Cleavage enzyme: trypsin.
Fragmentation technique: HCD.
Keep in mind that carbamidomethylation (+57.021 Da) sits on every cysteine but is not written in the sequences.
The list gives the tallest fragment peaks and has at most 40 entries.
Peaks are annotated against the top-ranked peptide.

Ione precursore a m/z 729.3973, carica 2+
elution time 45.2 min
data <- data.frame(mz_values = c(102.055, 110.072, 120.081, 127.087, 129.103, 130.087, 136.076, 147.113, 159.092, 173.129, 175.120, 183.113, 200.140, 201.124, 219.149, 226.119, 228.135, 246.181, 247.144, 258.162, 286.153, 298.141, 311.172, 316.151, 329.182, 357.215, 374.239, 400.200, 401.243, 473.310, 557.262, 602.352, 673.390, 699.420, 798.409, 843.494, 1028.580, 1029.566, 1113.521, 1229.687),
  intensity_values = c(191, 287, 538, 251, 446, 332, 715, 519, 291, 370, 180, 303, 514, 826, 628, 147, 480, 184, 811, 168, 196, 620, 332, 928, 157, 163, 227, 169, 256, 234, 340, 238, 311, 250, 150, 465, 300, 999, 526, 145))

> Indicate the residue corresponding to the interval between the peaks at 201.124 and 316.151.
Gap of 115.027 observed, consistent with residue mass 115.027 for aspartate (D).

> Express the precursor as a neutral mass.
With 1.00728 as the proton mass, (m/z − 1.00728) × 2 = 1456.780 Da.

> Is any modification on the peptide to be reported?
No.

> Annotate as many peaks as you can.
147.11 is y1, 246.18 is y2, 374.24 is y3, 473.31 is y4, 602.35 is y5, 673.39 is y6, 843.49 is y8, 1029.57 is y10, 201.12 is b2, 316.15 is b3, 129.10 is y1-H2O, 130.09 is y1-NH3, 357.22 is y3-NH3, 183.11 is b2-H2O, 298.14 is b3-H2O, 173.13 is a2, 200.14 is int VQ-CO, 228.14 is int VQ, 102.06 is Imm-E

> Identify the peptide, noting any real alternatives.
* LSDIGEGIAEVQVK 99%